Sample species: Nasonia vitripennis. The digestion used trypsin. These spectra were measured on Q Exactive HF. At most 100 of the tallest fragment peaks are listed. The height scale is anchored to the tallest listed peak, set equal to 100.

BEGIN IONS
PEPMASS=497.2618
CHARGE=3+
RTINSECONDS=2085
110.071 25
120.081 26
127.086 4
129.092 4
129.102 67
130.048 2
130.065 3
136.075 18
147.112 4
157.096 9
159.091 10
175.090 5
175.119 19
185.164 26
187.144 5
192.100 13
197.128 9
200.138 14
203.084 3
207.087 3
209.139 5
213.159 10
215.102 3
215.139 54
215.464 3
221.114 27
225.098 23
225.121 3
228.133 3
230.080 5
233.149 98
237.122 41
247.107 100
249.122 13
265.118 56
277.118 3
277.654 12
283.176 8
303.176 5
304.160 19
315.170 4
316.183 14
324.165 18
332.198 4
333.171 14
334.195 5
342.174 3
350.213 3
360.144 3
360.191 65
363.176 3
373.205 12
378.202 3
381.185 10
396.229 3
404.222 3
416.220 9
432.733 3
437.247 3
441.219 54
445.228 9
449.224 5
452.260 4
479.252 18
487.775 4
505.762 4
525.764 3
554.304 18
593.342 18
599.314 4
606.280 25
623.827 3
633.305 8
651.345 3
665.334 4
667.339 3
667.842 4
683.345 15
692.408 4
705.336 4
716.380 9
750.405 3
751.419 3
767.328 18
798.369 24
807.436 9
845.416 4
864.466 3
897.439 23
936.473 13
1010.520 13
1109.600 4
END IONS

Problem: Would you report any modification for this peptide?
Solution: No modification to report.

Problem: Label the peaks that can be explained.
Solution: {"y1": 175.119, "y2": 304.160, "y3": 441.219, "y3^2": 221.114, "y4": 554.304, "y4^2": 277.654, "y5": 683.345, "y5^2": 342.174, "y6": 798.369, "y7": 897.439, "y7^2": 449.224, "y8": 1010.520, "y8^2": 505.762, "y9": 1109.600, "y10^2": 623.827, "y10^3": 416.220, "y11^2": 667.339, "b2": 157.096, "b4": 381.185, "b6": 593.342, "b7": 692.408, "b8": 807.436, "b8^2": 404.222, "b9": 936.473, "y5-H2O": 665.334, "y5-H2O^2": 333.171, "b4-H2O": 363.176, "a2": 129.102, "VSH internal": 324.165, "SHVI internal": 437.247, "Imm-H": 110.071, "y11^2 13C": 667.842}

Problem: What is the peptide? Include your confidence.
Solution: GVSHVIVDEIHER, probability 99%